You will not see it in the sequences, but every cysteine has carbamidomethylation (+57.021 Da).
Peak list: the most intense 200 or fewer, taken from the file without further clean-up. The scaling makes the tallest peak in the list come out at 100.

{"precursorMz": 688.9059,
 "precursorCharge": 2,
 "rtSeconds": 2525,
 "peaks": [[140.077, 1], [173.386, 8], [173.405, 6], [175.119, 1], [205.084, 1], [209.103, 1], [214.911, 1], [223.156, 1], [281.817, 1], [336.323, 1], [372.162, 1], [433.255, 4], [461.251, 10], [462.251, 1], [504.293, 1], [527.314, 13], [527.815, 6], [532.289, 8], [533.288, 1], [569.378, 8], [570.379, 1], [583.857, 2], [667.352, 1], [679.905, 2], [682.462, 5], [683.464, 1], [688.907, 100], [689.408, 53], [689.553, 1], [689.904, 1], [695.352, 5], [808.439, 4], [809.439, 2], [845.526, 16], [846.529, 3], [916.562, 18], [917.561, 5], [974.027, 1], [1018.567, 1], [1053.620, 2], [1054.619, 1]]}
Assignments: y_1 +R 175.12; y_5 569.38; y_6 +L 682.46; y_7 +Y 845.53; y_8 +A 916.56; y_9 +H 1053.62; y_9^2+ 527.31; y_10^2+ +I 583.86; b_4 461.25; b_5 +A 532.29; b_6 +Y 695.35; b_7 +L 808.44; b_9 +PL 1018.57; a_4 433.26; a_5 504.29; precursor-H2O^2+ 679.91; precursor^2+ 688.91; HA internal 209.10; b_4 13C 462.25; y_9^2+ 13C 527.82; b_5 13C 533.29; y_5 13C 570.38; y_6 13C 683.46; precursor^2+ 13C 689.41; precursor^2+ 13C2 689.90; b_7 13C 809.44; y_7 13C 846.53; y_8 13C 917.56; y_9 13C 1054.62
Candidate sequences:
1. [Gln->pyro-Glu]-QVIHAYLPLIAR, probability 0.99
Mods: cyclisation to pyroglutamate on the N-terminus | Molecular formula: C66H105N17O15 | Theoretical neutral mass: 1375.7976 Da | Mass error: -0.3 ppm | Share of listed intensity explained: 93% | Organism: Ferrimicrobium acidiphilum | Measured neutral mass: 1375.797 Da | Order not fixed by the main ion series: Q1-V2, P8-L9, I10-A11

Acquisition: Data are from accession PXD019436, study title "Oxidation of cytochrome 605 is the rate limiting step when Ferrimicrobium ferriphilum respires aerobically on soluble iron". Species sampled: Ferrimicrobium acidiphilum DSM 19497. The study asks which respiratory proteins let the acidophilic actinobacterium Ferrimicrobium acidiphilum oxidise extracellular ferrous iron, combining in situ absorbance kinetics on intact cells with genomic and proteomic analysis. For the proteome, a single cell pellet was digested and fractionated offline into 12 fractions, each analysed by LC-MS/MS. Experimental condition: run type: fraction series; strain: DSM 19497; material: cells; fraction: basic reverse phase fraction 04. Peptides were generated by digestion with trypsin. Acquisition: HCD on Orbitrap Fusion.